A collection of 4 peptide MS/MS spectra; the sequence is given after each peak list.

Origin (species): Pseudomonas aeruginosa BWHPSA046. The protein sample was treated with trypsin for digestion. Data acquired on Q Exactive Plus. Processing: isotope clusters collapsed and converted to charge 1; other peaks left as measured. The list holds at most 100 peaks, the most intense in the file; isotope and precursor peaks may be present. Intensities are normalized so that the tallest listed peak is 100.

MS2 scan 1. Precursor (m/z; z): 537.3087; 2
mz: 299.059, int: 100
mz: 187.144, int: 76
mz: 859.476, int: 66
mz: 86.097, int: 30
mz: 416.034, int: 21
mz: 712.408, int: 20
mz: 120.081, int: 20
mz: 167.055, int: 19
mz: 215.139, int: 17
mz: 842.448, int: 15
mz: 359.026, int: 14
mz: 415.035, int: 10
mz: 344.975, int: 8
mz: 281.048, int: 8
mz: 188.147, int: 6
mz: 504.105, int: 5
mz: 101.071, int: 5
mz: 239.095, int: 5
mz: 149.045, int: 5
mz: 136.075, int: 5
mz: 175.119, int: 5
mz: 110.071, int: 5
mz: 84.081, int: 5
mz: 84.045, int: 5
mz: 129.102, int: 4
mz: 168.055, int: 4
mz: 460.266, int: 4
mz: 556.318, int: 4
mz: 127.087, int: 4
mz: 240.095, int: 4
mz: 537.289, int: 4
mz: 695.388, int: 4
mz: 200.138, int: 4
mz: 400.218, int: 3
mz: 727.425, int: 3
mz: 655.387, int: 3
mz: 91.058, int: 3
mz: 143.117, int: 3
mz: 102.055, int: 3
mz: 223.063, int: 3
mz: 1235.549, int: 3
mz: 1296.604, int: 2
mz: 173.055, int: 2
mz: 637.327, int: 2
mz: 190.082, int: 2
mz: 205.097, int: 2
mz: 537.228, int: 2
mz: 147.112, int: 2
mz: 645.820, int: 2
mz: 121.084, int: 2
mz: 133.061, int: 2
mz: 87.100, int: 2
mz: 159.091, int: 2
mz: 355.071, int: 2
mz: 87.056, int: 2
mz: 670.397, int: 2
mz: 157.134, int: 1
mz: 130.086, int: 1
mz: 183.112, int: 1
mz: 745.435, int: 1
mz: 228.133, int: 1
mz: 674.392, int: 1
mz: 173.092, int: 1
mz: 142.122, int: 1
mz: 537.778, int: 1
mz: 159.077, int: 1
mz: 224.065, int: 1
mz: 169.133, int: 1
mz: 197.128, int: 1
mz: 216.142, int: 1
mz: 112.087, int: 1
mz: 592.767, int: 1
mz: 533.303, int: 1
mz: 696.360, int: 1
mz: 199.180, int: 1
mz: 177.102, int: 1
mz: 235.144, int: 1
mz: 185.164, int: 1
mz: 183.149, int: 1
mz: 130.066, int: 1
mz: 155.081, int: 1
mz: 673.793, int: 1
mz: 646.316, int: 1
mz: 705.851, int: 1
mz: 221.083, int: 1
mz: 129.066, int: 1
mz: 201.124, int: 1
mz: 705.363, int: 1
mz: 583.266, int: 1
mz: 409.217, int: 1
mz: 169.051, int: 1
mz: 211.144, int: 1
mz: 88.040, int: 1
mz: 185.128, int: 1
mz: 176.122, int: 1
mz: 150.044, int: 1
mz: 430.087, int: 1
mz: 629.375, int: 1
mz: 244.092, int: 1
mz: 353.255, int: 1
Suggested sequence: TIFGVRPLGN
P(correct): 0.99
Fragment ions:
| m/z | ion |
|---|---|
| 86.097 | imm(L/I) |
| 87.056 | imm(N) |
| 87.100 | imm(L/I) isotope |
| 112.087 | imm(R-NH3) |
| 120.081 | imm(F) |
| 121.084 | imm(F) isotope |
| 133.061 | y1+ |
| 173.055 | y2-NH3+ |
| 177.102 | internal-FG-CO |
| 183.149 | internal-PL-CO |
| 187.144 | a2+ |
| 188.147 | a2+ isotope |
| 190.082 | y2+ |
| 197.128 | b2-H2O+ |
| 205.097 | internal-FG |
| 211.144 | internal-PL |
| 215.139 | b2+ |
| 216.142 | b2+ isotope |
| 400.218 | y4+ |
| 460.266 | internal-FGVR |
| 556.318 | y5+ |
| 655.387 | y6+ |
| 674.392 | b6+ |
| 695.388 | y7-NH3+ |
| 712.408 | y7+ |
| 842.448 | y8-NH3+ |
| 859.476 | y8+ |

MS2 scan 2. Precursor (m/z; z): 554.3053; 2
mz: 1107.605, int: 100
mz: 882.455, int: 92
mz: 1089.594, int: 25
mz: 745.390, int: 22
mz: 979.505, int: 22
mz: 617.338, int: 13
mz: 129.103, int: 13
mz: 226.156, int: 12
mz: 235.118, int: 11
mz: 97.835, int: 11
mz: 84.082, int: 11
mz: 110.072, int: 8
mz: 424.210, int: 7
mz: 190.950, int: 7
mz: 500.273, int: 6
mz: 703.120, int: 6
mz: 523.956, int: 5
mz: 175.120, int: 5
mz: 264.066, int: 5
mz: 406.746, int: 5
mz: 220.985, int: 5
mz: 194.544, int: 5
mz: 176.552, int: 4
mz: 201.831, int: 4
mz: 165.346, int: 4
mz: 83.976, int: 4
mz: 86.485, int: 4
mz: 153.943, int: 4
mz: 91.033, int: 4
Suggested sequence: KPHQLSGGQR
P(correct): 0.99
Fragment ions:
| m/z | ion |
|---|---|
| 84.082 | imm(K-NH3) |
| 110.072 | imm(H) |
| 175.120 | y1+ |
| 226.156 | b2+ |
| 235.118 | internal-PH |
| 617.338 | y6+ |
| 745.390 | y7+ |
| 882.455 | y8+ |
| 979.505 | y9+ |
| 1107.605 | precursor+ |

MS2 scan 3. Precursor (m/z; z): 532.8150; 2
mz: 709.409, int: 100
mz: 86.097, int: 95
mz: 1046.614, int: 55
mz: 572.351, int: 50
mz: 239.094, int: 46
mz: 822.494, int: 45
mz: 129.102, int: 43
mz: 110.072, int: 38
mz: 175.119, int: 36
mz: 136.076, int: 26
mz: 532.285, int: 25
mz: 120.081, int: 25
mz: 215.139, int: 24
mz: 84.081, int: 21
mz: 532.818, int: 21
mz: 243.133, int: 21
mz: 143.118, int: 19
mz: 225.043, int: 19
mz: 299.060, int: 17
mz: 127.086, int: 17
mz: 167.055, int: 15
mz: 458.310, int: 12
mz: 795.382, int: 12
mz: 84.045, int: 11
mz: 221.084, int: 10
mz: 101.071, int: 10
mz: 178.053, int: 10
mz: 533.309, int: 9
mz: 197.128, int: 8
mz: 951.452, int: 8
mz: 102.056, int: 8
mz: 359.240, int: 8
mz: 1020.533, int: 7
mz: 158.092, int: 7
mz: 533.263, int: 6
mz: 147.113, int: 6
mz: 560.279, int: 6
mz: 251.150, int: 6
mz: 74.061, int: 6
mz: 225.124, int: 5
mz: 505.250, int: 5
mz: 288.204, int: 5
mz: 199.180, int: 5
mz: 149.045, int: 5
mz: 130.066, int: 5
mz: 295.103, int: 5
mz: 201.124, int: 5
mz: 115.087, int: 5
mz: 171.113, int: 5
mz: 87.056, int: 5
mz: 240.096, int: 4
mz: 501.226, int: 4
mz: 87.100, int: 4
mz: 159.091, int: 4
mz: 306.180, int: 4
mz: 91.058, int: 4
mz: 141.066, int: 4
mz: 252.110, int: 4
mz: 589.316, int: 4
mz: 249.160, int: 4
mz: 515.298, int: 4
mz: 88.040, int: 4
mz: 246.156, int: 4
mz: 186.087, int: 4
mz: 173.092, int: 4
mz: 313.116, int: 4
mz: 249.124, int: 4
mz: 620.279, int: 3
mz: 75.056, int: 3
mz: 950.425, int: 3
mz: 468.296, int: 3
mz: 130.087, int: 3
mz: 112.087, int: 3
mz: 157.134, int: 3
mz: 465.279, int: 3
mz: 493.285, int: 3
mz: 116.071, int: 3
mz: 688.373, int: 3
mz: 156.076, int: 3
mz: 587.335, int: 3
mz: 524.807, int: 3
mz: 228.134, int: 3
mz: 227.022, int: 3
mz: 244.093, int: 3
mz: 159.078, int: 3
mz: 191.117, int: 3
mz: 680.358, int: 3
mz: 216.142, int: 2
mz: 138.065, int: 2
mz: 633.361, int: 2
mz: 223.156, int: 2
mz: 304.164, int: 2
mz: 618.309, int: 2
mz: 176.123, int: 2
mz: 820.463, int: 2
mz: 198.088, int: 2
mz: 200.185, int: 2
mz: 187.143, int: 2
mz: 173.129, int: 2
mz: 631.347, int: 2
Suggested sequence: ELLHNVALR
P(correct): 0.99
Fragment ions:
| m/z | ion |
|---|---|
| 84.045 | imm(E-H2O) |
| 86.097 | imm(L/I) |
| 87.056 | imm(N) |
| 87.100 | imm(L/I) isotope |
| 102.056 | a1+ |
| 110.072 | imm(H) |
| 112.087 | imm(R-NH3) |
| 143.118 | internal-VA-CO |
| 158.092 | y1-NH3+ |
| 171.113 | internal-VA |
| 175.119 | y1+ |
| 176.123 | y1+ isotope |
| 215.139 | a2+ |
| 216.142 | a2+ isotope |
| 223.156 | internal-LH-CO |
| 225.124 | b2-H2O+ |
| 243.133 | b2+ |
| 251.150 | internal-LH |
| 252.110 | internal-HN |
| 288.204 | y2+ |
| 304.164 | b5++ |
| 359.240 | y3+ |
| 458.310 | y4+ |
| 468.296 | y8++ |
| 532.818 | precursor++ |
| 572.351 | y5+ |
| 589.316 | b5-H2O+ |
| 688.373 | b6-H2O+ |
| 709.409 | y6+ |
| 822.494 | y7+ |

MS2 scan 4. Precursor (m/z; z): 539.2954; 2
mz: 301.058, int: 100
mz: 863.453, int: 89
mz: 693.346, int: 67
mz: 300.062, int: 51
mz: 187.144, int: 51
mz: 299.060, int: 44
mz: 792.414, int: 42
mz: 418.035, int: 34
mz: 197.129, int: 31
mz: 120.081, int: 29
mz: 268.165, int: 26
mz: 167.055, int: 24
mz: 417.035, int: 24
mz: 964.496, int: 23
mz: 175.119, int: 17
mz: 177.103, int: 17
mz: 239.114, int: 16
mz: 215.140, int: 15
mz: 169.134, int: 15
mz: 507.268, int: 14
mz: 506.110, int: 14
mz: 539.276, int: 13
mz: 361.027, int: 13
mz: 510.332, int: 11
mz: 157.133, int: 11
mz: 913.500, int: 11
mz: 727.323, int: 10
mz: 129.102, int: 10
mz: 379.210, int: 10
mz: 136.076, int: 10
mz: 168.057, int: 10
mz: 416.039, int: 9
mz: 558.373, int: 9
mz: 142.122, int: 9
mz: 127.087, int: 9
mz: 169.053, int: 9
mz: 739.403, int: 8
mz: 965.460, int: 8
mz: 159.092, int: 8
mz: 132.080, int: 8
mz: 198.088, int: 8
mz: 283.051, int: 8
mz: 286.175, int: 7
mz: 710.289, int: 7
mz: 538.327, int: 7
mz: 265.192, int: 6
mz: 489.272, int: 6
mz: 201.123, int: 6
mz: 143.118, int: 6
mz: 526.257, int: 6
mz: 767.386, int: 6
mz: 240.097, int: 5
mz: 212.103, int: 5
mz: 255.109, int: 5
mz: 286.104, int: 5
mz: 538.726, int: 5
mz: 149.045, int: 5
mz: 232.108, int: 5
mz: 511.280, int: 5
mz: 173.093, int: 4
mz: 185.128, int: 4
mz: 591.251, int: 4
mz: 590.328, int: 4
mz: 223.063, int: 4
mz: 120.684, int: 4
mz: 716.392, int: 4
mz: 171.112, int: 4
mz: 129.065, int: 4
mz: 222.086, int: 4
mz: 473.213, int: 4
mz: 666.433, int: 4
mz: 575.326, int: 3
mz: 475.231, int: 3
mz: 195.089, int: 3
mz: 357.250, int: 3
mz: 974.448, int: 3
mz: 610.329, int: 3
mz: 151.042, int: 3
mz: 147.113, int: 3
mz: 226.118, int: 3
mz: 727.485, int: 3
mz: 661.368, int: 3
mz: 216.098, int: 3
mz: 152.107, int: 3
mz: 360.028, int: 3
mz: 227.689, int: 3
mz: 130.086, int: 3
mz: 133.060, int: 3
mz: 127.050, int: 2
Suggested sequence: LTAVWQGFR
P(correct): 0.99
Fragment ions:
| m/z | ion |
|---|---|
| 120.081 | imm(F) |
| 159.092 | imm(W) |
| 175.119 | y1+ |
| 187.144 | a2+ |
| 197.129 | b2-H2O+ |
| 215.140 | b2+ |
| 268.165 | b3-H2O+ |
| 286.175 | b3+ |
| 379.210 | y3+ |
| 507.268 | y4+ |
| 693.346 | y5+ |
| 792.414 | y6+ |
| 863.453 | y7+ |
| 964.496 | y8+ |